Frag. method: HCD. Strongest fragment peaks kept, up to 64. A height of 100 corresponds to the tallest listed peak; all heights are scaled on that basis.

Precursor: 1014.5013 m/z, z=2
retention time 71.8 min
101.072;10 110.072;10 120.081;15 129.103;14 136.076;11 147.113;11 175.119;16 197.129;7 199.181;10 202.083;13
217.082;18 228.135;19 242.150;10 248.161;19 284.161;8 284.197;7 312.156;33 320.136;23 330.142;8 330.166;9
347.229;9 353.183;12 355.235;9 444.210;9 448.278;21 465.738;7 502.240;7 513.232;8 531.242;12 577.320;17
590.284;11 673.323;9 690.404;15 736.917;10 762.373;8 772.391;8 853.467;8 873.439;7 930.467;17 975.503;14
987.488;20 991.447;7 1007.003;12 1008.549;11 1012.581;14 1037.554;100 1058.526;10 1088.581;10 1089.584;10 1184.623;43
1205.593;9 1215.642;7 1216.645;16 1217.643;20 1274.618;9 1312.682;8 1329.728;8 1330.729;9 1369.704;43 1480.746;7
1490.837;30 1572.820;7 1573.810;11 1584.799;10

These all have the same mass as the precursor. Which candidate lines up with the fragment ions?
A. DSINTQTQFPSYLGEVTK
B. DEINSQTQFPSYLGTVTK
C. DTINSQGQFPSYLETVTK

DTINSQGQFPSYLETVTK, listed as C. In terms of matched b and y ions, the counts are 5 for A, 4 for B and 17 for C.

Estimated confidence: 0.99
Fragment matches:
101.072  Q immonium
120.081  F immonium
129.103  y1-H2O
136.076  Y immonium
147.113  y1
202.083  NS internal
217.082  b2
228.135  IN internal
248.161  y2
312.156  b3-H2O
330.142  NSQ internal
330.166  b3
347.229  y3
444.210  b4
448.278  y4
513.232  b5-H2O
531.242  b5
577.320  y5
590.284  PSYLE internal
690.404  y6
853.467  y7
991.447  b9
1037.554  y9
1184.623  y10
1312.682  y11
1369.704  y12
1480.746  y13-NH3
1584.799  y14